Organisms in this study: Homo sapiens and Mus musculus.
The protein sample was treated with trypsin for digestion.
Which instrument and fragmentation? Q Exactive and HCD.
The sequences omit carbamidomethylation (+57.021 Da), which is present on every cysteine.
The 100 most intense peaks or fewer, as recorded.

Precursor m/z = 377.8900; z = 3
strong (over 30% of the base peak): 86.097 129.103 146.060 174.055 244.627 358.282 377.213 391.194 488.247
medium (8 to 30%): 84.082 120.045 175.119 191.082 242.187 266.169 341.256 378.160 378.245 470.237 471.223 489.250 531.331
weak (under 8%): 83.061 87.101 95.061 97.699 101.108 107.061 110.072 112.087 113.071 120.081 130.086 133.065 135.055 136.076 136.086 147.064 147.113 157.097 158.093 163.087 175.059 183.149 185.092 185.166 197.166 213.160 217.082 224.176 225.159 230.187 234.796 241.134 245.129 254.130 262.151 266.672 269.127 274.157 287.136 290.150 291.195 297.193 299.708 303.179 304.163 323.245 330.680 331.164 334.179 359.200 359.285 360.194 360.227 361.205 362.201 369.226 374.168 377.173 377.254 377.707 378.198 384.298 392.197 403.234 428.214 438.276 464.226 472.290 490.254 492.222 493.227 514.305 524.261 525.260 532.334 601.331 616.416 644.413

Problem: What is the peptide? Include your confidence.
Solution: KLVW(kyn)IPSER - fairly confident

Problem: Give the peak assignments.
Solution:
imm. K-NH3: 84.082
imm. L/I: 86.097
imm. L/I isotope: 87.101
a1: 101.108
imm. R-NH3: 112.087
int PS-CO: 157.097
y1-NH3: 158.093
y1: 175.119
int PS: 185.092
int LV-CO: 185.166
int LV: 213.160
int SE: 217.082
b2-H2O: 224.176
b2-NH3: 225.159
b2: 242.187
y4++: 244.627
y4++ isotope: 245.129
b4++: 266.169
b4++ isotope: 266.672
y2-NH3: 287.136
int VW(kyn): 290.150
y2: 304.163
b3-H2O: 323.245
b3: 341.256
y3-NH3: 374.168
y3: 391.194
y3 isotope: 392.197
int LVW(kyn): 403.234
y4-H2O: 470.237
y4-NH3: 471.223
y4: 488.247
y4 isotope: 489.250
y4 2nd isotope: 490.254
b4-NH3: 514.305
b4: 531.331
b4 isotope: 532.334
y5: 601.331
a5: 616.416
b5: 644.413

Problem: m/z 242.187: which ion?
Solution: At m/z 242.187 the ion is b2, which denotes the first 2 residues (KL), charge 1+.

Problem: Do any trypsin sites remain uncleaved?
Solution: Yes, 1; the enzyme did not cut after K1.

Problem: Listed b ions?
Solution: b2, b3, b4 and b5.

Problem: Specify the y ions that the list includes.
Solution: y1, y2, y3, y4 and y5.